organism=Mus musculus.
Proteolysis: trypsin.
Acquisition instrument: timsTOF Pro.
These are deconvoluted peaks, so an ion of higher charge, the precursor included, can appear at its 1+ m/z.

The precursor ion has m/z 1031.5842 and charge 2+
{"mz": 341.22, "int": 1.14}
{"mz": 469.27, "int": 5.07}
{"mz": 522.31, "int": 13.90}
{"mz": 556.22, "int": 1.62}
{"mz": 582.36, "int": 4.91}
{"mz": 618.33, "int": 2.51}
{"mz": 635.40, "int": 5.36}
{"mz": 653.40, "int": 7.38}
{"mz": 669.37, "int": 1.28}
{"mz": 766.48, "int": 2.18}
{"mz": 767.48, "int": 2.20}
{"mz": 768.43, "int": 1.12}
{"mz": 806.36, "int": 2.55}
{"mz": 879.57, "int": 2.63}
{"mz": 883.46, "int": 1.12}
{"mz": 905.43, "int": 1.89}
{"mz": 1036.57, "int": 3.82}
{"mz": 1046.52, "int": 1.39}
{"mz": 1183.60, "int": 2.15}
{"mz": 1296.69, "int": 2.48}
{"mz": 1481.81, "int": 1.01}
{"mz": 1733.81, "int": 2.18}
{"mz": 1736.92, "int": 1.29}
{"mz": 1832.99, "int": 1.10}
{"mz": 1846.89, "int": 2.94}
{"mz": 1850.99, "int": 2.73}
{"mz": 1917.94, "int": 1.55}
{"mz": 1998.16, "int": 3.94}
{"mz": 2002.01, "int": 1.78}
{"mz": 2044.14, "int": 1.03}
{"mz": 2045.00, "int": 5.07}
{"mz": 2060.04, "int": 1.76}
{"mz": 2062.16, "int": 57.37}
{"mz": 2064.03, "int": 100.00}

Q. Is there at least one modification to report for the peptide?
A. Yes, the peptide carries oxidation on M9 and carbamidomethylation on C11.

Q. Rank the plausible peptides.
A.
- IVQQIAILM[Oxidation]GC[Carbamidomethyl]AILPHLR, 0.99

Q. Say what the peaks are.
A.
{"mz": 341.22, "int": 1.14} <b(3)>
{"mz": 469.27, "int": 5.07} <b(4)>
{"mz": 522.31, "int": 13.90} <y(4)>
{"mz": 556.22, "int": 1.62} <?>
{"mz": 582.36, "int": 4.91} <b(5)>
{"mz": 618.33, "int": 2.51} <?>
{"mz": 635.40, "int": 5.36} <y(5)>
{"mz": 653.40, "int": 7.38} <b(6)>
{"mz": 669.37, "int": 1.28} <?>
{"mz": 766.48, "int": 2.18} <b(7)>
{"mz": 767.48, "int": 2.20} <?>
{"mz": 768.43, "int": 1.12} <?>
{"mz": 806.36, "int": 2.55} <?>
{"mz": 879.57, "int": 2.63} <b(8)>
{"mz": 883.46, "int": 1.12} <?>
{"mz": 905.43, "int": 1.89} <?>
{"mz": 1036.57, "int": 3.82} <y(9)>
{"mz": 1046.52, "int": 1.39} <?>
{"mz": 1183.60, "int": 2.15} <y(10)>
{"mz": 1296.69, "int": 2.48} <y(11)>
{"mz": 1481.81, "int": 1.01} <?>
{"mz": 1733.81, "int": 2.18} <?>
{"mz": 1736.92, "int": 1.29} <?>
{"mz": 1832.99, "int": 1.10} <y(16)-NH3>
{"mz": 1846.89, "int": 2.94} <?>
{"mz": 1850.99, "int": 2.73} <?>
{"mz": 1917.94, "int": 1.55} <?>
{"mz": 1998.16, "int": 3.94} <?>
{"mz": 2002.01, "int": 1.78} <?>
{"mz": 2044.14, "int": 1.03} <?>
{"mz": 2045.00, "int": 5.07} <?>
{"mz": 2060.04, "int": 1.76} <?>
{"mz": 2062.16, "int": 57.37} <p>
{"mz": 2064.03, "int": 100.00} <?>

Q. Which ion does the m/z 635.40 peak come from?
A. Ion: y(5). m/z: 635.40. Corresponds to the last 5 residues (LPHLR), charge 1+.